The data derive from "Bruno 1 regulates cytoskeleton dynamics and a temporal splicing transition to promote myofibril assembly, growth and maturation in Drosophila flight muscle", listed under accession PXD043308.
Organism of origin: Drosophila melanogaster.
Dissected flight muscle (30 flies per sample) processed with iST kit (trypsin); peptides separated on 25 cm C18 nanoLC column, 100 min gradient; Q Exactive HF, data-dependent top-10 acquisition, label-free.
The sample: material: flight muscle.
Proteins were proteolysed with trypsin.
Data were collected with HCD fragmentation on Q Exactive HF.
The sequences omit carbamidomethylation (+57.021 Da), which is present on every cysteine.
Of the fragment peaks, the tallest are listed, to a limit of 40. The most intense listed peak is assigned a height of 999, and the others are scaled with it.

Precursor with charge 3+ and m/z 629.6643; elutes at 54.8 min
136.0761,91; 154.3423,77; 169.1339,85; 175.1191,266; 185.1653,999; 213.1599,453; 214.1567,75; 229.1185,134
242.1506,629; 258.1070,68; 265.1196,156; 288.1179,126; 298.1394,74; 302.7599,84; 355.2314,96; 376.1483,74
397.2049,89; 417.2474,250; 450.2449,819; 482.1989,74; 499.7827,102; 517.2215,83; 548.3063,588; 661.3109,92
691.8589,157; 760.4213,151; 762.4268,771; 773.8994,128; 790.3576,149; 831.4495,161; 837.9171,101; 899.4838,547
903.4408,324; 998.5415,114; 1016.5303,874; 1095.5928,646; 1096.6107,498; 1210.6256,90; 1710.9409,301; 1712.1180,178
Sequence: IVEYTADPVHGFNAVVR
Assignment confidence: 99%
Modified residues: none | Calculated monoisotopic mass: 1885.9686 Da | Precursor mass error: +1.3 ppm | Bonds covered: 8 of 16 | Protein match: Cuticular protein 64Aa (Cpr64Aa, Q9VZG2) | Species: Drosophila melanogaster | Observed mass: 1885.971 Da
Annotation: {"Imm-Y": 136.08, "y1": 175.12, "a2": 185.17, "b2": 213.16, "VE internal": 229.12, "YT internal": 265.12, "TAD internal": 288.12, "y8++": 450.24, "y9++": 499.78, "y10++": 548.31, "y13++": 691.86, "y7": 762.43, "y15++": 837.92, "y8": 899.48, "y9": 998.54, "y10": 1095.59, "y11": 1210.63}